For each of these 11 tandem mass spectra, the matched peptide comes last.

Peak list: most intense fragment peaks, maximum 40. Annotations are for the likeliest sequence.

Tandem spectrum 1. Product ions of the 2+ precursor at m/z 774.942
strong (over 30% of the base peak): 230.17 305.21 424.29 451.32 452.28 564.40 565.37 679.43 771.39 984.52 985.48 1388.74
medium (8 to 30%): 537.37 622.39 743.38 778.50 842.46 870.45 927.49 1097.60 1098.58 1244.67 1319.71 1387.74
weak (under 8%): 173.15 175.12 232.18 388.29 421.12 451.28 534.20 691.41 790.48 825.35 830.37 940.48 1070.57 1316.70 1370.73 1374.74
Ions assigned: 451.32 y1 +K[+304.2071]; 564.40 y2 +I; 679.43 y3 +D; 778.50 y4 +V; 927.49 y5 +C[+45.9877]; 984.52 y6 +G; 1097.60 y7 +L; 452.28 b1 +[+304.2071]-F; 565.37 b2 +L; 622.39 b3 +G; 771.39 b4 +C[+45.9877]; 870.45 b5 +V; 985.48 b6 +D; 424.29 a1; 537.37 a2; 842.46 a5; 421.12 int(GC[+45.9877]VD); 305.21 whole tag
Interpretation: [+304.2071]-FLGC[+45.9877]VDIK[+304.2071] (very likely, 90%)

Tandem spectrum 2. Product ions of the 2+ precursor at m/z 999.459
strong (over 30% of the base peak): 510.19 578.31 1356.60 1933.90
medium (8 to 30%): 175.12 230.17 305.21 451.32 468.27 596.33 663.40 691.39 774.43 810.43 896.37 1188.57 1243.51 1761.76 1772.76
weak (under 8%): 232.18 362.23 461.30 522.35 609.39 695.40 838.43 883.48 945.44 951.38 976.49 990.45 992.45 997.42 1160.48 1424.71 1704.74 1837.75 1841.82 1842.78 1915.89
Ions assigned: 175.12 y1 +R; 510.19 y3 +C[+45.9877]W; 896.37 y7; 997.42 y8 +T; 1160.48 y9 +Y; 362.23 b1 +[+304.2071]-G; 578.31 b3 +TD; 691.39 b4 +I; 838.43 b5 +M[+15.9949]; 1243.51 y10-CH4SO; 1356.60 y11-CH4SO; 774.43 b5-CH4SO; 1424.71 b11-CH4SO; 663.40 a4; 810.43 a5; 990.45 prec-H2O(2+); 305.21 whole tag
Interpretation: [+304.2071]-GTDIM[+15.9949]YTGTLDC[+45.9877]WR (very likely, 90%)

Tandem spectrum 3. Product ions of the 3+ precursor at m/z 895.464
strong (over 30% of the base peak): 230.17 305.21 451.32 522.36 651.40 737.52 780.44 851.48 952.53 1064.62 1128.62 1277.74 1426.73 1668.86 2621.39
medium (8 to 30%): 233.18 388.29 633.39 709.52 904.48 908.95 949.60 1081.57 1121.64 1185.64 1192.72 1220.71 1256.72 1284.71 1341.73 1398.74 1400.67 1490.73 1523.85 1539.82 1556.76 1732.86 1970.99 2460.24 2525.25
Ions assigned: 451.32 y1 +K[+304.2071]; 522.36 y2 +A; 651.40 y3 +E; 780.44 y4 +E; 851.48 y5 +A; 952.53 y6 +T; 1081.57 y7 +E; 1400.67 y10 +GC[+45.9877]L; 1556.76 y12 +GV; 737.52 b1 +[+304.2071]-K[+304.2071]; 1128.62 b4 +M[+15.9949]ED; 1185.64 b5 +G; 1284.71 b6 +V; 1341.73 b7 +G; 1490.73 b8 +C[+45.9877]; 1732.86 b10 +LE; 633.39 y3-H2O; 949.60 b3-CH4SO; 1064.62 b4-CH4SO; 1121.64 b5-CH4SO; 1220.71 b6-CH4SO; 1277.74 b7-CH4SO; 1426.73 b8-CH4SO; 1539.82 b9-CH4SO; 1668.86 b10-CH4SO; 709.52 a1; 1256.72 a6; 305.21 whole tag
Interpretation: [+304.2071]-K[+304.2071]M[+15.9949]EDGVGC[+45.9877]LETAEEAK[+304.2071] (very likely, 90%)

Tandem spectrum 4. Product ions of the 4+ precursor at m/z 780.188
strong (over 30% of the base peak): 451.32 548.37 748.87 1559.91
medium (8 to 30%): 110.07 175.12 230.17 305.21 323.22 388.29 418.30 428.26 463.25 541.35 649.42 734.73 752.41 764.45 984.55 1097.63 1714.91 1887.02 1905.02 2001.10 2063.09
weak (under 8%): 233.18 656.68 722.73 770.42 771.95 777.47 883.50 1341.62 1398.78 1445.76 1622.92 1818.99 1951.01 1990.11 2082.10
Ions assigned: 451.32 y1 +K[TMTpro]; 548.37 y2 +P; 649.42 y3 +T; 777.47 y4 +Q; 418.30 b1 +[TMTpro]-L; 1445.76 b7; 656.68 b12(3+); 1951.01 b12-NH3; 2063.09 b13-H2O; 110.07 H immonium; 305.21 whole tag
Interpretation: [TMTpro]-LK[TMTpro]GEM[Oxidation]M[Oxidation]DLQHGSLFLQTPK[TMTpro] (near certain, 99%)

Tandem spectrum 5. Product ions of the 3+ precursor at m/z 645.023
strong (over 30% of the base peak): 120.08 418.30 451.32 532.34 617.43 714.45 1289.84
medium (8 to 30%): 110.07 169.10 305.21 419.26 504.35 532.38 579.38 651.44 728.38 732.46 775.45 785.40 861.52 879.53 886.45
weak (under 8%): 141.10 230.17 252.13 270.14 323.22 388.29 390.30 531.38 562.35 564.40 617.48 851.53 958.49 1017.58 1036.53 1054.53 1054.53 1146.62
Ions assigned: 451.32 y1 +K[+304.2071]; 579.38 y2 +Q; 728.38 y3 +C[+45.9877]; 785.40 y4 +G; 886.45 y5 +T; 1054.53 y7 +PA; 418.30 b1 +[+304.2071]-L; 532.34 b2 +N; 732.46 b4 +IS; 879.53 b5 +F; 562.35 y2-NH3; 1036.53 y7-H2O; 714.45 b4-H2O; 861.52 b5-H2O; 390.30 a1; 504.35 a2; 617.43 a3; 851.53 a5; 141.10 int(PA-CO); 169.10 int(PA); 252.13 int(PAT-H2O); 270.14 int(PAT); 120.08 F immonium; 305.21 whole tag
Interpretation: [+304.2071]-LNISFPATGC[+45.9877]QK[+304.2071] (very likely, 90%)

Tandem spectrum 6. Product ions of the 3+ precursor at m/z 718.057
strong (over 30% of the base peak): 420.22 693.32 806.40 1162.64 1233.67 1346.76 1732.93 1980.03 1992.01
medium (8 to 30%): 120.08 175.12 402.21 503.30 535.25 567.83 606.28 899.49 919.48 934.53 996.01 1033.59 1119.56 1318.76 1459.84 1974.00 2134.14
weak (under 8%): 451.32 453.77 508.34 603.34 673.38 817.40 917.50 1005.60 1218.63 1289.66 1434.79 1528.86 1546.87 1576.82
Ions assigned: 175.12 y1 +R; 420.22 y4 +SAS; 535.25 y5 +D; 606.28 y6 +A; 693.32 y7 +S; 806.40 y8 +L; 919.48 y9 +L; 1119.56 y11 +EA; 1218.63 y12 +V; 1289.66 y13 +A; 1576.82 y16 +VTS; 934.53 b6; 1033.59 b7 +V; 1162.64 b8 +E; 1233.67 b9 +A; 1346.76 b10 +L; 1459.84 b11 +L; 1546.87 b12 +S; 1732.93 b14 +AD; 402.21 y4-H2O; 917.50 b6-NH3; 1528.86 b12-H2O; 1005.60 a7; 1318.76 a10
Interpretation: [TMTpro]-DRVTSAVEALLSADSASR (near certain, 99%)

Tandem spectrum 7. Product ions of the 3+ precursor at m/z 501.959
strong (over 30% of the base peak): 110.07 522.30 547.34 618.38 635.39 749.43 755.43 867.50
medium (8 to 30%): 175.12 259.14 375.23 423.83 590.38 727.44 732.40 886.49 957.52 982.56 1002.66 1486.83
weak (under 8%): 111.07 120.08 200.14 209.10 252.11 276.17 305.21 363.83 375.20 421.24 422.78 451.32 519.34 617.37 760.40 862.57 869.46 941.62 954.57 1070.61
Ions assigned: 175.12 y1 +R; 276.17 y2 +T; 375.23 y3 +V; 522.30 y4 +F; 635.39 y5 +L; 749.43 y6 +N; 886.49 y7 +H; 957.52 y8 +A; 1070.61 y9 +I; 547.34 b2 +[TMTpro]-EI; 618.38 b3 +A; 755.43 b4 +H; 982.56 b6 +NL; 259.14 y2-NH3; 617.37 y5-H2O; 732.40 y6-NH3; 869.46 y7-NH3; 519.34 a2; 590.38 a3; 727.44 a4; 954.57 a6; 209.10 int(AH); 252.11 int(HN); 375.20 int(NLF); 110.07 H immonium; 120.08 F immonium; 305.21 whole tag; 111.07 H immonium+i
Interpretation: [TMTpro]-EIAHNLFVTR (near certain, 99%)

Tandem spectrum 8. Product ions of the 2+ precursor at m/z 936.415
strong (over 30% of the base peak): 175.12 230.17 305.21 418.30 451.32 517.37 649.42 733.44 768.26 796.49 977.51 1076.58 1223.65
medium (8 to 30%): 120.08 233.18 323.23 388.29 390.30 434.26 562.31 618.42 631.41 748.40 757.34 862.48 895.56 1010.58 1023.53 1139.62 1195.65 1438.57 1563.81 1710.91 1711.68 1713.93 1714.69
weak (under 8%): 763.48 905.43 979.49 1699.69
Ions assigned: 175.12 y1 +R; 768.26 y6; 1438.57 y11; 434.26 b1 +[+304.2071]-E; 562.31 b2 +Q; 748.40 b3 +W; 305.21 whole tag
Interpretation: [+304.2071]-EQWIQDAEEC[+45.9877]DR (very likely, 90%)

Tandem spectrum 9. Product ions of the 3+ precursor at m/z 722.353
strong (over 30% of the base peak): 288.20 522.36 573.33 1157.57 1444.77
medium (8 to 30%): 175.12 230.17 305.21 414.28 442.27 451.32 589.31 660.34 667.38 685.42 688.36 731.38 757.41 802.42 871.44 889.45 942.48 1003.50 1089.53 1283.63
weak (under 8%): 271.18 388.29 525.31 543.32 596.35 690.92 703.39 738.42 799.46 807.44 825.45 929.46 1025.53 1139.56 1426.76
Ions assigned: 451.32 y1 +K[+304.2071]; 522.36 y2 +A; 685.42 y3 +Y; 799.46 y4 +N; 442.27 b1 +[+304.2071]-H; 589.31 b2 +M[+15.9949]; 660.34 b3 +A; 731.38 b4 +A; 802.42 b5 +A; 889.45 b6 +S; 1089.53 b8 +AE; 525.31 b2-CH4SO; 596.35 b3-CH4SO; 667.38 b4-CH4SO; 738.42 b5-CH4SO; 825.45 b6-CH4SO; 871.44 b6-H2O; 942.48 b7-H2O; 1025.53 b8-CH4SO; 414.28 a1; 703.39 a4; 305.21 whole tag
Interpretation: [+304.2071]-HM[+15.9949]AAASAEC[+45.9877]QNYAK[+304.2071] (very likely, 90%)

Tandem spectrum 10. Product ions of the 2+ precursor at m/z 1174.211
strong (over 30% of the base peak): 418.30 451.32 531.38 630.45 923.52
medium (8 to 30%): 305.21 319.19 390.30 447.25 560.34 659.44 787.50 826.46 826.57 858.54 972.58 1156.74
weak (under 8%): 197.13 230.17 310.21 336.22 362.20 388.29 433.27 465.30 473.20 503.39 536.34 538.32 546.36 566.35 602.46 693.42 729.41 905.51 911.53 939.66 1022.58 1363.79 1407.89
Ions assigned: 451.32 y1 +K[TMTpro]; 566.35 y2 +D; 729.41 y3 +Y; 826.46 y4 +P; 923.52 y5 +P; 1022.58 y6 +V; 418.30 b1 +[TMTpro]-L; 531.38 b2 +I; 630.45 b3 +V; 826.57 b5 +PV; 939.66 b6 +L; 905.51 y5-H2O; 390.30 a1; 503.39 a2; 602.46 a3; 197.13 int(VP); 310.21 int(IVP); 473.20 int(PPYD); 538.32 int(PVLLD); 305.21 whole tag
Interpretation: [TMTpro]-LIVPVLLDASVPPYDK[TMTpro] (near certain, 99%)

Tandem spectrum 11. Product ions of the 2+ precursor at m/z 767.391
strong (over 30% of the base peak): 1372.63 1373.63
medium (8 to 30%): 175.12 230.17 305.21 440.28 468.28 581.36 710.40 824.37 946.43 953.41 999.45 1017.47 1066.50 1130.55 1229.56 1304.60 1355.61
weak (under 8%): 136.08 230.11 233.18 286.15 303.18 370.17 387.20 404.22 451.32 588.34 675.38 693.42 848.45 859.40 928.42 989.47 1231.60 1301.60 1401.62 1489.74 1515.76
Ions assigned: 175.12 y1 +R; 303.18 y2 +Q; 404.22 y3 +T; 588.34 y5 +AL; 675.38 y6 +S; 824.37 y7 +C[+45.9877]; 953.41 y8 +E; 1066.50 y9 +L; 468.28 b1 +[+304.2071]-Y; 581.36 b2 +L; 710.40 b3 +E; 859.40 b4 +C[+45.9877]; 946.43 b5 +S; 1017.47 b6 +A; 1130.55 b7 +L; 1231.60 b8 +T; 286.15 y2-NH3; 387.20 y3-NH3; 928.42 b5-H2O; 999.45 b6-H2O; 440.28 a1; 989.47 a6; 230.11 int(TQ); 136.08 Y immonium; 305.21 whole tag
Interpretation: [+304.2071]-YLEC[+45.9877]SALTQR (very likely, 90%)

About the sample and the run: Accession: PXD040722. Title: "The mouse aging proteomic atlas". The sample originates from Mus musculus. Enzyme: trypsin. Instrument = Orbitrap Fusion Lumos.